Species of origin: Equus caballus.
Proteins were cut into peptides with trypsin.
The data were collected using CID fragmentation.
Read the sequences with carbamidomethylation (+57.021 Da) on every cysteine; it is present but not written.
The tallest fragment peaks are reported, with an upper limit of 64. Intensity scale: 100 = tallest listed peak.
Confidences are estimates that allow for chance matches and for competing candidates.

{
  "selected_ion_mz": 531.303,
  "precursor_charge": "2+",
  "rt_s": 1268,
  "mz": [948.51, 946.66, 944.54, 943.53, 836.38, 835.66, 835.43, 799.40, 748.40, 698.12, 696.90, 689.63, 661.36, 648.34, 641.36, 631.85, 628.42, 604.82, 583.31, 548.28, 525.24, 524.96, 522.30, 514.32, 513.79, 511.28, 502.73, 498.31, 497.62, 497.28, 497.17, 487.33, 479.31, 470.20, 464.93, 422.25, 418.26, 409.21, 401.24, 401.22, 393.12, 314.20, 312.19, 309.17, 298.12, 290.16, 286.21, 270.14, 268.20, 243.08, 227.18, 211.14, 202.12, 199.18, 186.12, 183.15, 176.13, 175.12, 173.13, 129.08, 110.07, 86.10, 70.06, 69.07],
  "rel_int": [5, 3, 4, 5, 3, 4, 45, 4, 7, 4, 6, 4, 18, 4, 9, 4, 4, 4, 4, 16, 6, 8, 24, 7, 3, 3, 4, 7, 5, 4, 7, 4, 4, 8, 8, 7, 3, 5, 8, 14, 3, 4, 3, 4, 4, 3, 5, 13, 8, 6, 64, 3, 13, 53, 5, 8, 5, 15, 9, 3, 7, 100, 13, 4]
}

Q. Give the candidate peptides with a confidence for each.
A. ILSSIFPER (confidence 99%)

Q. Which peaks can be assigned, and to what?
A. imm L/I (86.10); b2 (227.18); a2 (199.18); y7 (835.43); precursor-H2O++ (522.30); y5 (661.36); y4 (548.28); y1 (175.12); y3 (401.22); imm P (70.06); b4 (401.24); b5 (514.32); y6 (748.40); y7-H2O++ (409.21); a3 (286.21); y8 (948.51); b3 (314.20)

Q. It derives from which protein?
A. Spermatosis and centriole associated 1 (SPATC1, A0A9L0TIY4), residues 492 to 500.

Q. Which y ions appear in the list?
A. y1, y3, y4, y5, y6, y7 and y8.